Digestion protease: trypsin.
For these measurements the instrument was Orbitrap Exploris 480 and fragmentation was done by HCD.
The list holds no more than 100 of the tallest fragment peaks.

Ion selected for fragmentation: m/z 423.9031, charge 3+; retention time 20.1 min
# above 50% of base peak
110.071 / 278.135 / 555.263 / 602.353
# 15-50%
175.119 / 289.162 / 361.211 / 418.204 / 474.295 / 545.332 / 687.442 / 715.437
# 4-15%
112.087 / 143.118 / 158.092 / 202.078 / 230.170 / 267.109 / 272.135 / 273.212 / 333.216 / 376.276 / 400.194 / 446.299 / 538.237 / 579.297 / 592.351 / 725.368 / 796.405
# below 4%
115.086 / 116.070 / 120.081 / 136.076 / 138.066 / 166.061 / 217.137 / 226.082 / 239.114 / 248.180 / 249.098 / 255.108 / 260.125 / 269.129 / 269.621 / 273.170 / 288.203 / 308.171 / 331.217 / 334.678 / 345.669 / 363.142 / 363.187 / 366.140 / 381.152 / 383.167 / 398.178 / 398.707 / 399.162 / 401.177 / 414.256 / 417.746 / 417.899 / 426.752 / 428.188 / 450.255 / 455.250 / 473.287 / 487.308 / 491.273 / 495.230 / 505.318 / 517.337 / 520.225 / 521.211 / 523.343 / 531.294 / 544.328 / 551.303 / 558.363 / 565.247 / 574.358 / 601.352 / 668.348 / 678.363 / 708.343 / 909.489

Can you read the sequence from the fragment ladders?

In neutral form, the 3+ precursor at m/z 423.9031 has a mass of 1268.687 Da.

y-ion ladder, read starting at the C-terminus, from H2O plus a proton (19.018):
y1 175.119: +156.101 = R
y2 289.162: +114.043 = N
y3 418.204: +129.042 = E
y4 555.263: +137.059 = H
y5 668.348: +113.085 = L/I
y6 725.368: +57.020 = G
y7 796.405: +71.037 = A
y8 909.489: +113.084 = L/I
End of the y ladder to MH+: 360.21 = M with the terminal +229.16

b series | from N-terminus | start H+ (1.007):
b1 361.211: +360.204 = M with the terminal +229.16
b2 474.295: +113.084 = L/I
b3 545.332: +71.037 = A
b4 602.353: +57.021 = G
b5 715.437: +113.084 = L/I

The match is [+229.1629]-MLAGIHENR (calculated mass 1268.686 Da). Telling L from I takes more than these masses.

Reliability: confident
Fragment matches:
b4 602.35
Imm-H 110.07
y4++ 278.14
y4 555.26
y3 418.20
b2 474.30
b3 545.33
b1 361.21
y2 289.16
b5 715.44
a5 687.44
y1 175.12
intact tag 230.17
y6 725.37
int(HE) 267.11
y7 796.41
a1 333.22
y2-NH3 272.14
y3-H2O 400.19
a2 446.30
y4-NH3 538.24
Imm-R-NH3 112.09
y1-NH3 158.09
y8 909.49
y3-NH3 401.18
a4 574.36
int(HE-CO) 239.11
a3 517.34
y5 668.35
int(HE-H2O) 249.10
y6++ 363.19
int(HEN-H2O) 363.14
y4-NH3++ 269.62
prec-H2O+++ 417.90
b6++ 426.75
b7++ 491.27
y6-NH3 708.34
y7++ 398.71
y8++ 455.25
y5++ 334.68
int(HEN) 381.15
int(GIH) 308.17
y4-H2O++ 269.13
b6-H2O++ 417.75